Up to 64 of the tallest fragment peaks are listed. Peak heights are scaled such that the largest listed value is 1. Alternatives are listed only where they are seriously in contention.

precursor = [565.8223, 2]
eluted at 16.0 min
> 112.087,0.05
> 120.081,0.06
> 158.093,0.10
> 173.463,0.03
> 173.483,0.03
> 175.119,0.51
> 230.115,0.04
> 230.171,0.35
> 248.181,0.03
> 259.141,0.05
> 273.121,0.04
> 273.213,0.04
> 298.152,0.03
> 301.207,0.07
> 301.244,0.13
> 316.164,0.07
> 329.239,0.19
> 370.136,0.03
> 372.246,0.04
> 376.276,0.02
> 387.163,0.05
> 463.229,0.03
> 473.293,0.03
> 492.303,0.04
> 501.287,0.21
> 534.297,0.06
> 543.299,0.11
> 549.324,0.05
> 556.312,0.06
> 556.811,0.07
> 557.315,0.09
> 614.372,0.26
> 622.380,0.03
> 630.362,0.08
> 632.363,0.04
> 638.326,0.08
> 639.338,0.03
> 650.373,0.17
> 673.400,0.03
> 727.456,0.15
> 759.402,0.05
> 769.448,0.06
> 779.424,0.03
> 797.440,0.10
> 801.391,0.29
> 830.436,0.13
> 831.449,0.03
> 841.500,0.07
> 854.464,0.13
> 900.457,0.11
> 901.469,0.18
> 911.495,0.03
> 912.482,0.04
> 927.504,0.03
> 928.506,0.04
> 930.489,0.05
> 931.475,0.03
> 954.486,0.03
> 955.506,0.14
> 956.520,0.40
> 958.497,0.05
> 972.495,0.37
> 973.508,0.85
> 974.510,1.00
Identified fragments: [(175.12, "y1"), (259.14, "y4^2"), (630.36, "y5"), (759.40, "y6"), (830.44, "y7"), (301.21, "b1"), (372.25, "b2"), (501.29, "b3"), (614.37, "b4"), (727.46, "b5"), (841.50, "b6"), (956.52, "b7"), (158.09, "y1-NH3"), (273.12, "y2-NH3"), (387.16, "y3-NH3"), (273.21, "a1"), (473.29, "a3"), (557.32, "precursor-NH3^2"), (112.09, "imm(R-NH3)"), (230.17, "whole tag")]
Proposed peptide: [+229.1629]-AAELLNDR - confident, 99%
PTMs: a TMT 6/10/11-plex tag on the N-terminus; Elemental formula: C45[13C]4H84N13[15N]O16; Calculated mass: 1129.6294 Da; Intensity explained: 35%; Bonds covered: 7 of 7; Stretches of unproven order: none

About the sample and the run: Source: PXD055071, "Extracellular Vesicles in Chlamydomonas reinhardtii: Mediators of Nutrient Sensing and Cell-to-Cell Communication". The sample material stems from Chlamydomonas reinhardtii. Recorded for this sample: material: extracellular vesicles from culture medium. For digestion, trypsin was used. These are HCD spectra acquired on Orbitrap Fusion.